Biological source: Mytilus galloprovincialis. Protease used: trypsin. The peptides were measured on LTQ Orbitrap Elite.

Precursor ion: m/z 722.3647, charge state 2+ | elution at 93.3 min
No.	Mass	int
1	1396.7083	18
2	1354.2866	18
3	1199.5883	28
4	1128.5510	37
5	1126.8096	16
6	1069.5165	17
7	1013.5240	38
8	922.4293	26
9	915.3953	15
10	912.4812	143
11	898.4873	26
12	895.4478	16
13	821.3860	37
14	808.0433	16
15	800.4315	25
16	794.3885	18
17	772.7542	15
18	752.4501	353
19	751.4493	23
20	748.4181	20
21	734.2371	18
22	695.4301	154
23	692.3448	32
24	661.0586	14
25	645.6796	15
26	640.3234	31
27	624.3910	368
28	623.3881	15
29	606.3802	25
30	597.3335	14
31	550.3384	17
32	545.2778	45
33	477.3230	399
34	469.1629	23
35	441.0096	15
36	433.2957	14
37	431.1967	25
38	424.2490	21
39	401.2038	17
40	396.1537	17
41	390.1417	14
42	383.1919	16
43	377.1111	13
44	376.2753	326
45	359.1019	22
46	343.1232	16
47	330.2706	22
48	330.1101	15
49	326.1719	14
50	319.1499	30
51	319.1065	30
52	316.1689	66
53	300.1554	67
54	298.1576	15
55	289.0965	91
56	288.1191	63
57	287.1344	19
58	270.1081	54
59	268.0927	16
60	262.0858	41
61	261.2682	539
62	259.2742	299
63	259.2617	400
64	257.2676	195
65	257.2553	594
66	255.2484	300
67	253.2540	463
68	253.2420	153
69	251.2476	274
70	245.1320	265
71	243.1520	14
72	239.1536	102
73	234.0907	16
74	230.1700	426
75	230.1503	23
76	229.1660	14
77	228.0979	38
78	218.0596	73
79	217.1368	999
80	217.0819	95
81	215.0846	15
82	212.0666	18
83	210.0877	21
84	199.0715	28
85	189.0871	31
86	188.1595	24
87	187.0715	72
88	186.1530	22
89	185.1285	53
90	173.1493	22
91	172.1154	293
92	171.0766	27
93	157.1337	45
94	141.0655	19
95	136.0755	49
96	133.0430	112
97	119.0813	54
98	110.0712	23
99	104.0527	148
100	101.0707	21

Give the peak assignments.
imm. M 104.0527
imm. C(cam) 133.0430
a2 217.1368
cleaved tag 230.1700
b2 245.1320
int(ADT-H2O) 270.1081
int(ADT) 288.1191
int(C[Carbamidomethyl]GA) 289.0965
b3-H2O 298.1576
int(LAD) 300.1554
b3 316.1689
int(TC[Carbamidomethyl]G) 319.1065
int(DTC[Carbamidomethyl]-H2O) 359.1019
y1 376.2753
int(DTC[Carbamidomethyl]) 377.1111
int(TC[Carbamidomethyl]GA) 390.1417
int(LADT) 401.2038
b4 431.1967
y2 477.3230
y3-H2O 606.3802
y3 624.3910
y4 695.4301
y5 752.4501
y6-NH3 895.4478
y6 912.4812
y7 1013.5240
y8 1128.5510
y9 1199.5883

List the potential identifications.
MLADTC[Carbamidomethyl]GAFTK[TMT6plex] (confidence 0.99)

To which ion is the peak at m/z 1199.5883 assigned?
m/z 1199.5883 = y9; the last 9 residues (ADTCGAFTK), charge 1+.